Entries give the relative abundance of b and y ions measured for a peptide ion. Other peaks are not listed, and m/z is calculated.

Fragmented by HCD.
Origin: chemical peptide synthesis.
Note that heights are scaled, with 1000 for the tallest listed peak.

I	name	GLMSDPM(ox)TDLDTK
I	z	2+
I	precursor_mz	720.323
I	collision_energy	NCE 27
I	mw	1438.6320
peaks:
692.346/1000[y6] 248.160/748[y2] 936.434/724[y8]
635.271/565[y11++] 363.187/469[y3] 147.113/411[y1]
171.113/410[b2] 1138.493/400[y10] 476.271/385[y4]
1269.534/262[y11] 1051.461/218[y9] 468.721/168[y8++]
504.212/103[b5]
//

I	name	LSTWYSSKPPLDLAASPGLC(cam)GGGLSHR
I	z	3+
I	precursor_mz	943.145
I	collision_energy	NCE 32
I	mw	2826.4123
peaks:
1110.547/1000[y11] 555.777/944[y11++] 201.123/447[b2]
843.389/378[y8] 937.981/321[y19++] 1197.579/318[y12]
683.358/303[y7] 1013.495/224[y10] 599.293/212[y12++]
175.119/198[y1] 1268.616/193[y13] 1339.654/98[y14]
1170.592/82[y23++] 956.473/82[y9] 626.337/80[y6]
399.210/70[y3] 1089.060/69[y22++] 1314.155/69[y25++]
422.198/62[y8++] 953.473/59[b8] 569.315/55[y5]
507.251/53[y10++] 651.314/51[b5] 889.454/46[y18++]
488.250/45[b4] 478.740/45[y9++] 1050.526/44[b9]
312.178/44[y2] 1375.689/43[b12] 634.812/36[y13++]
726.872/33[y15++] 1045.544/31[y21++] 302.171/30[b3]
285.161/28[y5++] 744.890/27[b13++] 1717.880/26[b16]
1874.954/25[y19] 670.330/25[y14++] 825.378/25[b7]
//

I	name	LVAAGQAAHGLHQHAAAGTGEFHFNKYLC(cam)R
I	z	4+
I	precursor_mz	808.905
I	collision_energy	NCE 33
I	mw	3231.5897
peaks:
213.160/1000[b2] 284.197/650[b3] 1000.503/492[y7]
885.923/473[y15++] 853.435/422[y6] 1007.486/405[y28+++]
921.441/373[y16++] 642.819/336[y9++] 898.435/335[y24+++]
175.119/261[y1] 851.077/256[y22+++] 611.297/252[y4]
960.128/249[y26+++] 569.285/244[y8++] 989.971/239[y17++]
850.404/228[y14++] 805.391/205[y21+++] 983.807/203[y27+++]
739.392/192[y5] 1137.562/184[y8] 814.886/165[y13++]
874.756/148[y23+++] 874.774/148[b26+++] 786.383/119[y20+++]
1207.582/113[y21++] 448.234/112[y3] 1284.631/103[y9]
974.990/97[b21++] 335.150/84[y2] 355.234/84[b4]
1048.525/80[b22++] 1470.695/73[y11] 1122.529/72[y19++]
941.121/71[y25+++] 1628.764/69[y13] 731.887/69[b15++]
767.405/63[b16++] 707.340/60[y10++] 794.061/58[b24+++]
748.689/56[y19+++] 627.839/50[b13++]
//